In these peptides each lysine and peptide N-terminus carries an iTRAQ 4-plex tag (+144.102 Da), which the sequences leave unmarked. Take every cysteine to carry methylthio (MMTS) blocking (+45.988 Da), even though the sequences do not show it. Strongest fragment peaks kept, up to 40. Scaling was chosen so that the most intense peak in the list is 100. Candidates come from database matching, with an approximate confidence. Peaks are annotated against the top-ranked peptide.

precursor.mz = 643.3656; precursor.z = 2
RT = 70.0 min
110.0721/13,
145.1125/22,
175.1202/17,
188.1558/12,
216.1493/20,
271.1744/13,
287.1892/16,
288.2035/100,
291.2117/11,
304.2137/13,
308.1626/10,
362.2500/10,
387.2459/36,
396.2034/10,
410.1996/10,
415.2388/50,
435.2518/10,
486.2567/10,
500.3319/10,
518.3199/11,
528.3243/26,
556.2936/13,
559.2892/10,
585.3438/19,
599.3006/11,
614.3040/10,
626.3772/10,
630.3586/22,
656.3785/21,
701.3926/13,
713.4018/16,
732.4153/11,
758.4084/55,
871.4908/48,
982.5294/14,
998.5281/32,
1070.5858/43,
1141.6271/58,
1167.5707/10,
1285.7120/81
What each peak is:
175.12	y1
288.20	y2
630.36	y6
701.39	y7
758.41	y8
871.49	y9
1070.59	y11
216.15	b1
287.19	b2
415.24	b3
528.32	b4
585.34	b5
656.38	b6
713.40	b7
998.53	b10
271.17	y2-NH3
982.53	y10-NH3
387.25	a3
500.33	a4
Best hit: AAQLGAGVADLR [confident]
Mods: only the fixed ones; Molecular formula: C52[13C]3H96N17[15N]O17; Monoisotopic mass: 1284.7272 Da; Precursor error: -8.2 ppm; Explained intensity: 62%; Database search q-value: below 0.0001; Source protein: Chromosome partitioning protein ParA (DN052_00100, A0A2W1KIE3); Location: 174-185; Organism: Acidithiobacillus ferrooxidans; Order not fixed by the main ion series: V8-D10

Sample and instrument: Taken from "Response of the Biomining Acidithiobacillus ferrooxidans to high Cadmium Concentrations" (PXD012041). The sample was taken from Acidithiobacillus ferrooxidans ATCC 53993. Sample conditions: strain: ATCC 53993; material: cells; itraq mix: control (114), adapted to 100 mM CdSO4 (115), 60 min shock in 75 mM CdSO4 (116). The digesting enzyme was trypsin. Acquisition was done on TripleTOF 5600.